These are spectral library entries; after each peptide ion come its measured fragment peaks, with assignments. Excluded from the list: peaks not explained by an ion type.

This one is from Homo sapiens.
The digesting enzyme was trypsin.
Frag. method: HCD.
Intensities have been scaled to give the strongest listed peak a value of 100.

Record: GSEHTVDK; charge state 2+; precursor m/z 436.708
BEGIN PEAKS
110.071:89 [imm(H)]
117.066:30 [a2]
129.102:100 [y1-H2O]
130.086:71 [y1-NH3]
147.113:61 [y1]
262.140:57 [y2]
267.111:19 [int EH]
355.674:27 [y6-H2O++]
427.706:33 [prec-H2O++]
453.211:20 [int HTVD]
462.258:36 [y4]
512.213:28 [b5]
599.320:40 [y5]
728.357:30 [y6]
END PEAKS
Certainty: confident